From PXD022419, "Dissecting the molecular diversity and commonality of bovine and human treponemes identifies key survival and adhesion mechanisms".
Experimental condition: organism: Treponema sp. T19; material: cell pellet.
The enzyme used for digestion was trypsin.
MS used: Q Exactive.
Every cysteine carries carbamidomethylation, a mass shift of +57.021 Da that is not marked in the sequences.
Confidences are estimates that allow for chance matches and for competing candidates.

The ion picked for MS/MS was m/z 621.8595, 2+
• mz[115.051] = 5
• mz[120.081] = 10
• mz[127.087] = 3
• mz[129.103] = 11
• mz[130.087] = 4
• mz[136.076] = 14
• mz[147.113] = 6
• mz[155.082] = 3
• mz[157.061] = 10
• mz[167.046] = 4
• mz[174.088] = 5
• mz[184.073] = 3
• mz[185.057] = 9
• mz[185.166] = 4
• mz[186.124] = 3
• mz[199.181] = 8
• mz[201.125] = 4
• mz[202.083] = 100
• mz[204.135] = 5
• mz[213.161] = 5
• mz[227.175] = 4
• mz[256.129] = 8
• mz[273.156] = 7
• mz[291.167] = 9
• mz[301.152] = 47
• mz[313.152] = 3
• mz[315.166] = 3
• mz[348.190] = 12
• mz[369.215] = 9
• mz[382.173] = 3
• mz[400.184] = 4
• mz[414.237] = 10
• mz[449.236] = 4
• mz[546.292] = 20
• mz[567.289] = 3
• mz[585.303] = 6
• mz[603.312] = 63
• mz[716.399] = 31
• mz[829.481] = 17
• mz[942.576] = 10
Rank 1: SNVLLIGPTGSGK
Match probability: 50%
Other possibilities: SNVLLLGPTGSGK, 50%
Fragment assignments under the best match: 127.087 = internal-GP-CO, 129.103 = y1-H2O, 130.087 = y1-NH3, 147.113 = y1, 155.082 = internal-GP, 174.088 = a2, 184.073 = b2-H2O, 185.057 = b2-NH3, 185.166 = internal-VL-CO, 186.124 = y2-H2O, 199.181 = internal-LL-CO, 202.083 = b2, 204.135 = y2, 213.161 = internal-VL, 227.175 = internal-LL, 256.129 = internal-GPT, 273.156 = a3, 291.167 = y3, 301.152 = b3, 313.152 = internal-GPTG, 348.190 = y4, 369.215 = internal-IGPT, 400.184 = internal-PTGSG, 414.237 = b4, 449.236 = y5, 546.292 = y6, 585.303 = y7-H2O, 603.312 = y7, 716.399 = y8, 829.481 = y9, 942.576 = y10